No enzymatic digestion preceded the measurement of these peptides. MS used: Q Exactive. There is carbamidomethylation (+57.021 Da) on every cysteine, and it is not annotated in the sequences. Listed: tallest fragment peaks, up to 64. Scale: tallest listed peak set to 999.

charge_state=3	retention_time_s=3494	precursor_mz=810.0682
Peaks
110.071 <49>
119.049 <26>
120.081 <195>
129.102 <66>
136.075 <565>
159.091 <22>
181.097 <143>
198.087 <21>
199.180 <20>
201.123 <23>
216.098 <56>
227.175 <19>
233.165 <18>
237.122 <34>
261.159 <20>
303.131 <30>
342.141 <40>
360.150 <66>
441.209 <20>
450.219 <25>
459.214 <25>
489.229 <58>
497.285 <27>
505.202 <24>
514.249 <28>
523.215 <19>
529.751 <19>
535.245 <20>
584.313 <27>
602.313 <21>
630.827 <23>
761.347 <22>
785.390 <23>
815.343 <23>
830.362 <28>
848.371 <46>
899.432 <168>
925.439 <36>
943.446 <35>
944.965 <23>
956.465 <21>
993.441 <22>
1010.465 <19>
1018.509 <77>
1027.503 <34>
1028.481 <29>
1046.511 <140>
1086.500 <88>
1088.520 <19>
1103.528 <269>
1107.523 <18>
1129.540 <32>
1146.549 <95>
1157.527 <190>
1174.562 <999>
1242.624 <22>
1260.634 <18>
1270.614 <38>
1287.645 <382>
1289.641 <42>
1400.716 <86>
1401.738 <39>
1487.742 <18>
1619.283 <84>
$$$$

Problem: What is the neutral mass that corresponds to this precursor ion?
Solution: Applying (m/z − 1.00728) × 3 yields 2427.183 Da.

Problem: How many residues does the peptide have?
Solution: 23 residues.

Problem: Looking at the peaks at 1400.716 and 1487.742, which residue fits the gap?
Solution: The gap amounts to 87.026; the matching residue is serine (S) at residue mass 87.032.

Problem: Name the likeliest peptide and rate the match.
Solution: FLVHSSNNFGAILSSTNVGSNTY-[Amidated] 0.99

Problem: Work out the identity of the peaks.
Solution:
  1174.562 b11
  136.075 imm(Y)
  1287.645 b12
  1103.528 b10
  120.081 imm(F)
  1157.527 b11-NH3
  899.432 b8
  181.097 y1
  1046.511 b9
  1086.500 b10-NH3
  1400.716 b13
  1018.509 a9
  360.150 int. GSNT
  216.098 int. TN
  110.071 imm(H)
  1270.614 b12-NH3
  303.131 int. STN
  1028.481 y10
  497.285 b4
  584.313 b5
  450.219 b8^2
  944.965 b18^2
  785.390 b7
  201.123 int. LS
  198.087 int. TN-H2O
  441.209 b8-H2O^2
  199.180 int. IL-CO
  261.159 b2
  227.175 int. IL
  1010.465 y10-H2O
  523.215 y5-NH3
  1487.742 b14
  233.165 a2